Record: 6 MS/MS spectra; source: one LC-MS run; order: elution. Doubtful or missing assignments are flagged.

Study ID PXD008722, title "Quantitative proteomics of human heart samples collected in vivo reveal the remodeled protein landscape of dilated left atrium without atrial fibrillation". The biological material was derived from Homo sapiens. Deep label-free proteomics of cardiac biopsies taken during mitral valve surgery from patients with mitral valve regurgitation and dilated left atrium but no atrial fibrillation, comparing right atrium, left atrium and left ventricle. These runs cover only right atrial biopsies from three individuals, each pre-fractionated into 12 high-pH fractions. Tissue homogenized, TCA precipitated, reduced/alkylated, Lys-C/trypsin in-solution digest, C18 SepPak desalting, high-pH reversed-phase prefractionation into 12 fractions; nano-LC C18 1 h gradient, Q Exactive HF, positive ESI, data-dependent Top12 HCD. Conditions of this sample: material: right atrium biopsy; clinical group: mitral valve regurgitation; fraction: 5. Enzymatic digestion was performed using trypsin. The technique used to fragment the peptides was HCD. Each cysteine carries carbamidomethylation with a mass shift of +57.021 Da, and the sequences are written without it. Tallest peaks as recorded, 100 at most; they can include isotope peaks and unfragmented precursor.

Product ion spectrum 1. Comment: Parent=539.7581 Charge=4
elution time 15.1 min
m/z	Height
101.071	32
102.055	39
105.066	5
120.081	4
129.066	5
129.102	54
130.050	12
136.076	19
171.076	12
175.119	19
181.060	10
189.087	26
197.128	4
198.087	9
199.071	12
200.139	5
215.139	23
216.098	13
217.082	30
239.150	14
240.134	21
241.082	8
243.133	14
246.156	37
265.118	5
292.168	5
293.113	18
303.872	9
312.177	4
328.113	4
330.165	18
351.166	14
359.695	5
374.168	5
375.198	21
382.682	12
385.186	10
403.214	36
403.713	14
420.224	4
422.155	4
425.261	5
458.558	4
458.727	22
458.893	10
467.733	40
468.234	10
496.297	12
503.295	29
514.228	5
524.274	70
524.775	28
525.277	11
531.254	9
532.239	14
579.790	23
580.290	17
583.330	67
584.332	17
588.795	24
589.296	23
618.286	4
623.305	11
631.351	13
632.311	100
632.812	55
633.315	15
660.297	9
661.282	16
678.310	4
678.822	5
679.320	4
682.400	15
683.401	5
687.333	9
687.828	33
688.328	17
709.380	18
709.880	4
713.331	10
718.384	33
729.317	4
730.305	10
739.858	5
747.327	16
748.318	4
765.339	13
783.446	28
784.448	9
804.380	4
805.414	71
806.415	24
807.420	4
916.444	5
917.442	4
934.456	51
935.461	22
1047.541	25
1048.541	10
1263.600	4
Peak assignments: 101.071 = a1, 102.055 = immonium E, 120.081 = b2-H2O(2+), 136.076 = immonium Y, 175.119 = y1, 189.087 = internal-ES-CO, 198.087 = internal-SQ-H2O, 199.071 = internal-ES-H2O, 215.139 = internal-EL-CO, 216.098 = internal-SQ, 217.082 = internal-ES, 239.150 = b2-H2O, 240.134 = y6(3+), 243.133 = internal-EL, 246.156 = y2, 265.118 = internal-YE-CO, 293.113 = internal-YE, 330.165 = internal-SEL, 359.695 = y6(2+), 374.168 = b6-H2O(2+), 375.198 = y3, 403.214 = y7(2+), 403.713 = y7(2+)+i, 420.224 = b3, 422.155 = internal-YEE, 458.727 = y8-H2O(2+), 467.733 = y8(2+), 468.234 = y8(2+)+i, 503.295 = y4, 524.274 = y9(2+), 524.775 = y9(2+)+i, 525.277 = y9(2+)+2i, 531.254 = b4-H2O, 532.239 = b4-NH3, 579.790 = y10-H2O(2+), 580.290 = y10-H2O(2+)+i, 588.795 = y10(2+), 589.296 = y10(2+)+i, 623.305 = y11-H2O(2+), 631.351 = y5, 632.311 = y11(2+), 632.812 = y11(2+)+i, 633.315 = y11(2+)+2i, 660.297 = b5-H2O, 661.282 = b5-NH3, 678.310 = b5, 687.333 = y12-H2O(2+), 687.828 = y12-NH3(2+), 688.328 = y12-NH3(2+)+i, 718.384 = y6, 739.858 = y13(2+), 747.327 = b6-H2O, 748.318 = b6-NH3, 765.339 = b6, 804.380 = y14(2+), 805.414 = y7, 806.415 = y7+i, 807.420 = y7+2i, 916.444 = y8-H2O, 917.442 = y8-H2O+i, 934.456 = y8, 935.461 = y8+i, 1047.541 = y9, 1048.541 = y9+i
Interpretation: QKYEESQSELESSQKEAR
Match confidence: very strong

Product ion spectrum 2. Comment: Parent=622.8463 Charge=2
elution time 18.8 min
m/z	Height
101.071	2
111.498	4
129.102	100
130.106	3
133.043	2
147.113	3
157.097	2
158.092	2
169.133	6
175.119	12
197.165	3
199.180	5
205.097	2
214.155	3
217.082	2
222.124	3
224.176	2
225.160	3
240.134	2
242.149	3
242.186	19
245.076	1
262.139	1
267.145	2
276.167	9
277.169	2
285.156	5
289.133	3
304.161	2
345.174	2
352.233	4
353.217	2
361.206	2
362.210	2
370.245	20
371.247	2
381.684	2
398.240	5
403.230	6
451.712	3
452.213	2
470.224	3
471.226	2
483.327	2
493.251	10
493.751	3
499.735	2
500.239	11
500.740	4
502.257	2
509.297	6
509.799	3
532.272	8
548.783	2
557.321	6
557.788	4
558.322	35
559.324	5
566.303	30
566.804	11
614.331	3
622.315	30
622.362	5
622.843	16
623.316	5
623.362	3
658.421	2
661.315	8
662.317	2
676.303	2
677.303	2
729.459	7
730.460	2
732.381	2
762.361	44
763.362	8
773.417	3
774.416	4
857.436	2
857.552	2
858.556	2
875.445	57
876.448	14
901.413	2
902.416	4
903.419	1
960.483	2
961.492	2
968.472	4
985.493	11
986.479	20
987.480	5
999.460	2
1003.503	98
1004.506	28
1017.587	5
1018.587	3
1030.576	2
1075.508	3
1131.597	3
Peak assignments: 101.071 = immonium Q, 158.092 = y1-NH3, 175.119 = y1, 214.155 = internal-QI-CO, 224.176 = b2-H2O, 225.160 = b2-NH3, 242.149 = internal-QI, 242.186 = b2, 304.161 = y2, 352.233 = b3-H2O, 353.217 = b3-NH3, 370.245 = b3, 371.247 = b3+i, 381.684 = y6(2+), 403.230 = y3, 483.327 = b4, 493.251 = y8-H2O(2+), 493.751 = y8-H2O(2+)+i, 502.257 = y8(2+), 532.272 = y4, 557.788 = y9-NH3(2+), 566.303 = y9(2+), 566.804 = y9(2+)+i, 614.331 = prec-NH3(2+), 622.843 = prec(2+), 661.315 = y5, 662.317 = y5+i, 762.361 = y6, 763.362 = y6+i, 857.436 = y7-H2O, 875.445 = y7, 876.448 = y7+i, 985.493 = y8-H2O, 986.479 = y8-NH3, 987.480 = y8-NH3+i, 1003.503 = y8, 1004.506 = y8+i, 1131.597 = y9
Interpretation: IKQITEEVER
Match confidence: very strong

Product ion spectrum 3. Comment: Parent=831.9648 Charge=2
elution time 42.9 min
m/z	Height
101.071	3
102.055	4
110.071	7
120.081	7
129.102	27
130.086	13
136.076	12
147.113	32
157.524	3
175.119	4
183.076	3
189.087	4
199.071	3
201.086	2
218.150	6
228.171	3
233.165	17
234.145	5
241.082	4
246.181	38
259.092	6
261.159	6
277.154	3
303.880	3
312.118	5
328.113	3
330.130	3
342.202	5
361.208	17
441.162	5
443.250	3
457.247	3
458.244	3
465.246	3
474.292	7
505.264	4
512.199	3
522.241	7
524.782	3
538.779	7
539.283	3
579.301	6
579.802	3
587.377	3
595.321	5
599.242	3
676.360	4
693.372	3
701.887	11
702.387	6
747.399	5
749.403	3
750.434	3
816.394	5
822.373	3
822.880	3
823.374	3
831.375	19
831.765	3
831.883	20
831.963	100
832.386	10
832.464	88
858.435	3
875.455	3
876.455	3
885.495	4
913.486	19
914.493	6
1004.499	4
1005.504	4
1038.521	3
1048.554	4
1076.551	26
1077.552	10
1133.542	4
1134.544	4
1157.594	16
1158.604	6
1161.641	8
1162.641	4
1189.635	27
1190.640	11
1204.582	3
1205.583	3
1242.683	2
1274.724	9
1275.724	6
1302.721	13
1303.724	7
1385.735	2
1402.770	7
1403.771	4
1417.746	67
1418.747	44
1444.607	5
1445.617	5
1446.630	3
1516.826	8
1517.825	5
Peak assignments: 102.055 = immonium E, 120.081 = immonium F, 129.102 = y1-H2O, 130.086 = y1-NH3, 136.076 = immonium Y, 147.113 = y1, 228.171 = y2-H2O, 233.165 = a2, 246.181 = y2, 261.159 = b2, 277.154 = internal-YL, 342.202 = internal-LID, 361.208 = y3, 457.247 = b8(2+), 474.292 = y4, 505.264 = internal-YLID, 538.779 = b9(2+), 539.283 = b9(2+)+i, 587.377 = y5, 595.321 = b10(2+), 693.372 = y12-NH3(2+), 701.887 = y12(2+), 702.387 = y12(2+)+i, 750.434 = y6, 831.963 = prec(2+), 832.464 = prec(2+)+i, 885.495 = a8, 913.486 = b8, 914.493 = b8+i, 1048.554 = a9, 1076.551 = b9, 1077.552 = b9+i, 1161.641 = a10, 1162.641 = a10+i, 1189.635 = b10, 1190.640 = b10+i, 1274.724 = a11, 1275.724 = a11+i, 1302.721 = b11, 1303.724 = b11+i, 1385.735 = y12-NH3, 1402.770 = y12, 1403.771 = y12+i, 1417.746 = b12, 1418.747 = b12+i, 1516.826 = b13, 1517.825 = b13+i
Interpretation: FIPRENGVYLIDVK
Match confidence: very strong

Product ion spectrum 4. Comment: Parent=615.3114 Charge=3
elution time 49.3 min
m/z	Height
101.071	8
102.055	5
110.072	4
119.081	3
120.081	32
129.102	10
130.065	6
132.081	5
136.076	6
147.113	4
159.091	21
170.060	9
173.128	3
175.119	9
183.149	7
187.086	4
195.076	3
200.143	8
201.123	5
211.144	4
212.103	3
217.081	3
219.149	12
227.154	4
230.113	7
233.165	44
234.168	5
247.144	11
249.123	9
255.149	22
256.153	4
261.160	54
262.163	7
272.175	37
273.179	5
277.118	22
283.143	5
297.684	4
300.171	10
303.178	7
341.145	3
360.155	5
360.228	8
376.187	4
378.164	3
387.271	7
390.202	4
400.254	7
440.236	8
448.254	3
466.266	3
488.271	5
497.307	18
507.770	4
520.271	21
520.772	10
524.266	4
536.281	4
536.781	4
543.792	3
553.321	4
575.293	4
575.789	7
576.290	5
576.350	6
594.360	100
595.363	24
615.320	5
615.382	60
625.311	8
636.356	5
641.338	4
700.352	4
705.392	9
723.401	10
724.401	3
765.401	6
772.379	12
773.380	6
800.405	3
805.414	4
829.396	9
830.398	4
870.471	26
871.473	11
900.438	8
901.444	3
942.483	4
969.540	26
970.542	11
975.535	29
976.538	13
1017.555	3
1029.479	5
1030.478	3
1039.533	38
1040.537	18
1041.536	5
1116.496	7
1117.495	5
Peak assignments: 101.071 = immonium Q, 102.055 = immonium E, 110.072 = immonium H, 120.081 = immonium F, 159.091 = immonium W, 175.119 = y1, 272.175 = a2, 273.179 = a2+i, 300.171 = b2, 303.178 = y2, 360.155 = internal-FET-H2O, 378.164 = internal-FET, 390.202 = internal-LFE, 440.236 = y3, 488.271 = y8-CH4SO(2+), 520.271 = y8(2+), 520.772 = y8(2+)+i, 553.321 = y4, 575.293 = y9-H2O(2+), 575.789 = y9-NH3(2+), 576.290 = y9-NH3(2+)+i, 636.356 = y5-CH4SO, 700.352 = y5, 765.401 = y6-CH4SO, 829.396 = y6, 830.398 = y6+i, 942.483 = y7, 975.535 = y8-CH4SO, 976.538 = y8-CH4SO+i, 1039.533 = y8, 1040.537 = y8+i, 1041.536 = y8+2i
Interpretation: WLFETQPLEM(ox)IHQR
Match confidence: very strong

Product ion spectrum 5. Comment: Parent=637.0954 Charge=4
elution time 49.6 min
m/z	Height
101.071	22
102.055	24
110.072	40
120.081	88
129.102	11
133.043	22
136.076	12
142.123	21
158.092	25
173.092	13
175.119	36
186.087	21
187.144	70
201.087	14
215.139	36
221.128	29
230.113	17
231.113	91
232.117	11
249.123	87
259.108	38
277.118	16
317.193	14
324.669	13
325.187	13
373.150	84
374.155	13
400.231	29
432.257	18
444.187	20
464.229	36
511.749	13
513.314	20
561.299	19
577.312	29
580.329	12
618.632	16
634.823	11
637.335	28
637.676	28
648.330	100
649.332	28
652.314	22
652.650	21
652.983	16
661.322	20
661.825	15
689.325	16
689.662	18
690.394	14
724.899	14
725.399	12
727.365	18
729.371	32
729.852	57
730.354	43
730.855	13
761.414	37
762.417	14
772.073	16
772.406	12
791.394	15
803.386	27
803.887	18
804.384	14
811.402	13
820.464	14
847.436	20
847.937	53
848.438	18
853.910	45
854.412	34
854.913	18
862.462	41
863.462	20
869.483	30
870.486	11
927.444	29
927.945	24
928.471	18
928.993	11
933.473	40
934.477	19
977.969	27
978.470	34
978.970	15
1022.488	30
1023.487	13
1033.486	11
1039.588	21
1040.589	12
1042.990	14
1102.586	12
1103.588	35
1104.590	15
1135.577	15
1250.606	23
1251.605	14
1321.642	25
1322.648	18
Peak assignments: 101.071 = immonium Q, 102.055 = immonium E, 110.072 = immonium H, 158.092 = y1-NH3, 175.119 = y1, 187.144 = a2, 215.139 = b2, 317.193 = y3, 325.187 = b3-H2O, 400.231 = y4-CH4SO, 464.229 = y4, 513.314 = y5-CH4SO, 577.312 = y5, 690.394 = y6, 869.483 = y9-CH4SO, 870.486 = y9-CH4SO+i, 933.473 = y9, 934.477 = y9+i, 1039.588 = y11-CH4SO, 1040.589 = y11-CH4SO+i, 1103.588 = y11, 1104.590 = y11+i
Interpretation: LTQAAVETHLQHLGIGGELIM(ox)AAR
Match confidence: very strong

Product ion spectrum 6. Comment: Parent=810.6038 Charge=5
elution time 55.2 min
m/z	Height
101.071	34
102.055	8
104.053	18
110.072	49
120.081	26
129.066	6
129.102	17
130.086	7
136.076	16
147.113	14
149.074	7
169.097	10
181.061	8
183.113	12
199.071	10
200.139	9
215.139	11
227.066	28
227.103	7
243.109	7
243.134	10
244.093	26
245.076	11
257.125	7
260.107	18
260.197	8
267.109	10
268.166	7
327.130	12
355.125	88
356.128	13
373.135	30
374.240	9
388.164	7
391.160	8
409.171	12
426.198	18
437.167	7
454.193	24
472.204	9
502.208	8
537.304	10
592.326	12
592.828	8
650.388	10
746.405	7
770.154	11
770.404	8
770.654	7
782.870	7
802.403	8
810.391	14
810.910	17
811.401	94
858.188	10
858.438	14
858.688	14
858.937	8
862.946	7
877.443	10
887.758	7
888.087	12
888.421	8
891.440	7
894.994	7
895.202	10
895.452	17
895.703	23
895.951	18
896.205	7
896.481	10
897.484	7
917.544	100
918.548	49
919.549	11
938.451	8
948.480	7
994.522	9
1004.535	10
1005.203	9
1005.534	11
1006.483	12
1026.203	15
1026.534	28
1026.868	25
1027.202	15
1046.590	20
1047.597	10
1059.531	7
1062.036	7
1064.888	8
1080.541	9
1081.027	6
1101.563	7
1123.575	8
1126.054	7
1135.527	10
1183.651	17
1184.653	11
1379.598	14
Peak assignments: 101.071 = immonium Q, 102.055 = a1, 104.053 = immonium M, 110.072 = immonium H, 120.081 = immonium F, 129.102 = y1-H2O, 130.086 = y1-NH3, 136.076 = immonium Y, 147.113 = y1, 169.097 = internal-PA, 215.139 = internal-LT, 227.066 = b2-H2O, 227.103 = internal-EP, 243.109 = internal-QN, 243.134 = internal-IE, 244.093 = internal-DQ, 245.076 = b2, 257.125 = internal-QQ, 260.107 = internal-MQ, 260.197 = y2, 267.109 = internal-HE, 268.166 = internal-PAV, 355.125 = b3-H2O, 356.128 = b3-H2O+i, 373.135 = b3, 374.240 = y3, 388.164 = internal-MQQ, 454.193 = b4-H2O, 472.204 = b4, 502.208 = internal-MQQN, 537.304 = y4, 592.326 = y10(2+), 592.828 = y10(2+)+i, 650.388 = y5, 894.994 = y15(2+), 917.544 = y8, 918.548 = y8+i, 919.549 = y8+2i, 1026.203 = y26(3+), 1026.534 = y26(3+)+i, 1026.868 = y26(3+)+2i, 1027.202 = y26(3+)+3i, 1046.590 = y9, 1047.597 = y9+i, 1126.054 = y19(2+), 1183.651 = y10, 1184.653 = y10+i
Interpretation: EDQVMQQNPPKFDKIEDM(ox)AMLTFLHEPAVLYNLK
Match confidence: weak
Other contenders: EDQVMQQNPPKFDKIEDMAM(ox)LTFLHEPAVLYNLK - very weak
Localization is not certain.